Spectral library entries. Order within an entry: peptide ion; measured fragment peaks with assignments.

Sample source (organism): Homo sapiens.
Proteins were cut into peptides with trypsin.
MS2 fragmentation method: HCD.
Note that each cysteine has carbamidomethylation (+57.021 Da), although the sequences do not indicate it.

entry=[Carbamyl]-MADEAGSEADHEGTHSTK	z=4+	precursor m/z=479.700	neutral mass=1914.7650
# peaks
102.056, 49 imm E
104.053, 9 imm M
110.072, 76 imm H
129.102, 59 y(1)-18
130.050, 12
130.087, 24 y(1)-17
136.076, 55
137.104, 18
137.116, 62
141.066, 12 internal GT-18
145.061, 15 internal GS
147.058, 21 a(1)
147.113, 50 y(1)
155.081, 11
155.127, 34
159.076, 17 internal GT
171.076, 13 internal ST-18
185.128, 12
187.071, 19 internal AD
189.088, 26 internal ST
199.071, 14 internal SE-18
217.082, 50 internal SE
218.097, 80 a(2)
225.098, 12 internal HS
230.081, 26
245.078, 38 internal DE
246.091, 32 b(2)
248.161, 8 y(2)
254.155, 13
256.093, 8
285.203, 15
316.116, 24 internal ADE
324.131, 13 internal ADH
335.191, 25 y(3)
361.118, 63 b(3)
398.509, 14
431.230, 13
433.523, 16 y(12)(3+)
434.217, 17
439.703, 13 y(8)-18(2+)
448.226, 25
448.715, 39 y(8)(2+)
451.240, 20
471.200, 28
472.249, 16 y(4)
475.192, 29 precursor-18(4+)
490.160, 100 b(4)
506.227, 23 y(9)(2+)
507.301, 14
541.747, 55 y(10)(2+)
561.196, 13 b(5)
597.264, 30 y(11)-18(2+)
606.266, 28 y(11)(2+)
618.216, 16 b(6)
630.322, 31 y(6)
649.347, 24
649.784, 39 y(12)(2+)
650.277, 26
669.295, 34 y(13)-18(2+)
678.292, 53 y(13)(2+)
684.292, 17
713.816, 29 y(14)(2+)
714.309, 15
759.360, 23 y(7)
Posterior probability: 99%

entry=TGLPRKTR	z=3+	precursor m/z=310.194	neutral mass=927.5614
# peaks
101.060, 22
110.072, 1
112.087, 4 imm R-17
113.071, 5
117.091, 3
129.102, 5
131.081, 6 a(2)
142.032, 3
143.118, 19 internal GL-28
159.077, 5 b(2)
160.043, 4
171.113, 4 internal GL
175.119, 10 y(1)
239.095, 2
276.167, 1 y(2)
277.874, 1
280.685, 2 y(4)(2+)
281.899, 3
299.195, 3
300.850, 8
304.190, 3 precursor-18(3+)
307.198, 1
312.185, 3
320.698, 19 y(5)-17(2+)
329.211, 43 y(5)(2+)
377.240, 2 y(6)-17(2+)
380.207, 1
385.753, 21 y(6)(2+)
392.251, 4
404.261, 5 y(3)
405.259, 3 y(7)-18(2+)
405.751, 8 y(7)-17(2+)
414.264, 100 y(7)(2+)
543.338, 2 y(4)-17
597.381, 2
623.359, 1
640.389, 10 y(5)-17
671.421, 1
Posterior probability: 99%

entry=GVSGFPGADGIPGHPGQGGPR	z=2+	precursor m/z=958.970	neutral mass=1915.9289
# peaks
138.055, 7
155.081, 13 internal PG
157.097, 10 b(2)
159.092, 9
167.082, 6
172.108, 7
175.119, 11 y(1)
198.123, 5
199.107, 6
226.084, 5
226.118, 22 b(3)-18
229.093, 6
231.150, 38
232.141, 7
244.129, 10 b(3)
259.143, 26
283.139, 23 b(4)-18
290.115, 7
292.138, 6 internal PGH
307.142, 13
335.140, 6
340.161, 5 internal PGQG
341.108, 22
341.145, 50 internal PGAD
346.174, 10
349.151, 9
358.134, 6
380.155, 5
398.165, 26 internal PGADG
403.199, 7
415.195, 16
420.223, 30 a(5)
425.127, 6
448.221, 7 b(5)
449.477, 8
449.529, 11
449.629, 7
469.236, 7
480.240, 10 y(10)(2+)
483.257, 53
486.266, 7
503.260, 8
511.251, 20 internal PGADGI
608.309, 7
617.274, 7
668.347, 100 y(7)
677.058, 6
735.362, 12 y(16)(2+)
735.862, 21 y(16)(2+) M+1
802.377, 7
805.404, 11 y(8)
862.423, 9 y(9)
863.408, 6 b(20)-17(2+)
871.119, 7
924.433, 6
942.452, 22 y(10)-17
1067.106, 6
1114.733, 7
1129.580, 53 y(12)
1244.599, 10 y(13)
1373.675, 9
1469.717, 85 y(16)
1471.717, 9
1706.815, 8
Posterior probability: 99%

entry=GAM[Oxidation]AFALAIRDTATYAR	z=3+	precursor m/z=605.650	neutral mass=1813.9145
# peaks
120.048, 2
120.081, 7 imm F
129.066, 6 b(2)
136.076, 6 imm Y
175.120, 7 y(1)
191.086, 7 internal AM[Oxidation]-28
212.104, 2 b(3)-64
213.993, 5
215.140, 2
219.081, 7 internal AM[Oxidation]
232.005, 5
249.126, 8
255.021, 7
256.005, 2
272.162, 3
273.031, 7
274.014, 8
276.103, 23 b(3)
276.170, 6
277.121, 18
284.011, 13
297.032, 2
315.040, 2
347.139, 8 b(4)
390.204, 3
429.980, 2
453.980, 2
454.983, 10
455.967, 10
465.965, 3
466.215, 3
471.993, 3
479.962, 2
482.975, 2
497.000, 14
507.972, 2
509.993, 7
522.977, 3
533.787, 7 y(9)(2+)
534.300, 2
541.631, 15
548.274, 7
551.333, 82
569.305, 19 y(10)(2+)
572.969, 2
584.315, 19 precursor-64(3+)
625.850, 24 y(11)(2+)
643.348, 6
661.368, 72 y(12)(2+)
673.867, 2
682.356, 7 y(6)
721.438, 16
734.903, 87 y(13)(2+)
761.905, 2 y(14)-17(2+)
770.422, 100 y(14)(2+)
775.415, 11
776.405, 2
797.382, 5 y(7)
798.414, 2
811.938, 13 y(15)-64(2+)
822.486, 17
843.942, 9 y(15)(2+)
844.934, 8
935.569, 9
Posterior probability: 99%